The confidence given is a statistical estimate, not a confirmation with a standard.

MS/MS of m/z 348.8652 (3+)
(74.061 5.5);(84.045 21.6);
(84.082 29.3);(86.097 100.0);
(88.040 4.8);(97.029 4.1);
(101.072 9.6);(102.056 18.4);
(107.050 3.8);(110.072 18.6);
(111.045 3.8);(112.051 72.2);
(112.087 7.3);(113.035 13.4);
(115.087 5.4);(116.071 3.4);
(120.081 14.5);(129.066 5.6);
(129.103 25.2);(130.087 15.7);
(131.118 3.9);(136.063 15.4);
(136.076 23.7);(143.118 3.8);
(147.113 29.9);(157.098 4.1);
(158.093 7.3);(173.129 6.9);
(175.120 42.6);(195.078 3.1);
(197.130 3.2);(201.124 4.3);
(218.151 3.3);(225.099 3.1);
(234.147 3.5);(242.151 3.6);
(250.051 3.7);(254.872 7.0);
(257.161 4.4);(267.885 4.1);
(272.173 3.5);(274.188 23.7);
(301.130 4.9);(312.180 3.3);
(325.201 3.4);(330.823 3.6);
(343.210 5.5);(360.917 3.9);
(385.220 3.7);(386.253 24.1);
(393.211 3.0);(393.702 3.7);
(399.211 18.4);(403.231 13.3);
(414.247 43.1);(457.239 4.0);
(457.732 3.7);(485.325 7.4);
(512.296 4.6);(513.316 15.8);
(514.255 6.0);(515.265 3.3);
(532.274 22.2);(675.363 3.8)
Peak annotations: y1 at 175.120, y2 at 274.188, y3 at 403.231, y4 at 532.274, b3 at 343.210, b4 at 414.247, b5 at 513.316, b5 2+ at 257.161, y1-NH3 at 158.093, y3-H2O at 385.220, b3-H2O at 325.201, a4 at 386.253, a5 at 485.325, imm. E-H2O at 84.045, imm. E at 102.056, imm. R-NH3 at 112.087
Candidates, best first: {"RVSAVEEVR": 0.99}
Molecular formula: C43H77N15O15 | Monoisotopic mass: 1043.5724 Da | Error: +1.4 ppm | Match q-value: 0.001 | Source protein: ADP-ribosylation factor-binding protein GGA2 (GGA2, Q9UJY4) | Order not shown by the fragments: R1-S3

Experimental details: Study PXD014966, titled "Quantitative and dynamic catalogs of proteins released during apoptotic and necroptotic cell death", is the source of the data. The biological source of the sample is Homo sapiens. Urea denaturation and sonication, DTT reduction, iodoacetamide alkylation, LysC/trypsin overnight digestion, C18 StageTip cleanup; label-free LC-MS/MS on Orbitrap instruments. Sample conditions: treatment: vehicle (DMSO); time: 7 h; method: label-free. Protein digestion was performed with trypsin. Fragmentation technique: HCD.